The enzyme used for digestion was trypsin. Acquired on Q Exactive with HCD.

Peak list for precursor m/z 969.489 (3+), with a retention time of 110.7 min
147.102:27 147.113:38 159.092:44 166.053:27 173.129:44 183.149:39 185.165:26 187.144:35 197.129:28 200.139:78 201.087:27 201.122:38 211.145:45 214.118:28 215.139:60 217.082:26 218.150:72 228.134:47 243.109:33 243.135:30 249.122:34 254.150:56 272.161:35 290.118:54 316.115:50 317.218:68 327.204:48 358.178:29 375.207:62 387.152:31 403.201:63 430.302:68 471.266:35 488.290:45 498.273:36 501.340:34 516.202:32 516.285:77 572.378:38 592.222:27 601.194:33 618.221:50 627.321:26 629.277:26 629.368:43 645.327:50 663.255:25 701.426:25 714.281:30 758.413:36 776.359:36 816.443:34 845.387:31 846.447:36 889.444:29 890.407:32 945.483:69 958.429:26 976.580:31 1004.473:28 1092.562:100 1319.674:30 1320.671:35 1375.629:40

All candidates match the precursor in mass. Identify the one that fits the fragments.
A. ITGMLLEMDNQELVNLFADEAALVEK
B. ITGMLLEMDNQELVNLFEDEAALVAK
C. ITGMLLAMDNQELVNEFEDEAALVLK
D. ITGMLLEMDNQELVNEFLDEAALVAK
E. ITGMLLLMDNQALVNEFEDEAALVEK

B - ITGMLLEMDNQELVNLFEDEAALVAK. Count the b and y ions that match: 13 for A, 20 for B, 6 for C, 18 for D and 6 for E.

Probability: 99%
Identified fragments:
147.113,y1
218.150,y2
317.218,y3
430.302,y4
501.340,y5
572.378,y6
701.426,y7
816.443,y8
945.483,y9
1092.562,y10
1319.674,y12
215.139,b2
272.161,b3
403.201,b4
516.285,b5
629.368,b6
758.413,b7
889.444,b8
1004.473,b9
1375.629,b12
200.139,y2-H2O
201.122,y2-NH3
197.129,b2-H2O
254.150,b3-H2O
498.273,b5-H2O
187.144,a2
375.207,a4
488.290,a5
201.087,internal EA
214.118,internal VN
228.134,internal NL
243.109,internal NQ
243.135,internal LE
290.118,internal TGM
316.115,internal DEA
327.204,internal LVN
387.152,internal DEAA
1320.671,y12 M+1